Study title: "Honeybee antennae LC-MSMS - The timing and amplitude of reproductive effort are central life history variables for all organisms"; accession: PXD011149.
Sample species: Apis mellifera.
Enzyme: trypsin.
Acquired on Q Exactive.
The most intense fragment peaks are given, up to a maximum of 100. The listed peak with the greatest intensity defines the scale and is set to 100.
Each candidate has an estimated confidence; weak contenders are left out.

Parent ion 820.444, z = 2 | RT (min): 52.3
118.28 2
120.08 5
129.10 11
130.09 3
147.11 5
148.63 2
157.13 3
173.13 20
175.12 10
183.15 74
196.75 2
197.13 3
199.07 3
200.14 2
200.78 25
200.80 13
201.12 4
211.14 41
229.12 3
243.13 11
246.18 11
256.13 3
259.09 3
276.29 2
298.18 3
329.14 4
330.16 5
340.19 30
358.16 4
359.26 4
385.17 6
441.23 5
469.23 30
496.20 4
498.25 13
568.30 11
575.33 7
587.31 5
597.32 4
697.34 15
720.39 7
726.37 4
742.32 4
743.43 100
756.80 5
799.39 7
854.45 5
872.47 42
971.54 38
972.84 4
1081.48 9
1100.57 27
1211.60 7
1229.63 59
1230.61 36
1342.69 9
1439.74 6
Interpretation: SIPIEEVEPASEIVK
Probability correct: 0.99
PTMs: none
Theoretical neutral mass: 1638.8716 Da
Share of listed intensity explained: 79%
Precursor neutral mass: 1638.873 Da
Residues the ladder does not order: S1-I2, P9-A10, S11-E12
Identified fragments: 743.43 -> y7, 183.15 -> int IP-CO, 1229.63 -> y11, 872.47 -> y8, 211.14 -> int IP, 971.54 -> y9, 469.23 -> int PIEE, 340.19 -> int PIE, 1100.57 -> y10, 173.13 -> a2, 697.34 -> int PIEEVE, 498.25 -> int PASEI, 246.18 -> y2, 568.30 -> int PIEEV, 129.10 -> y1-H2O, 243.13 -> int IE, 1342.69 -> y12, 1211.60 -> y11-H2O, 575.33 -> y5, 720.39 -> y13++, 1439.74 -> y13, 385.17 -> int EPAS, 147.11 -> y1, 854.45 -> y8-H2O, 330.16 -> int SEI, 597.32 -> int PASEIV, 359.26 -> y3, 201.12 -> b2, 259.09 -> int EE, 298.18 -> b3, 256.13 -> int PAS, 229.12 -> int EV, 130.09 -> y1-NH3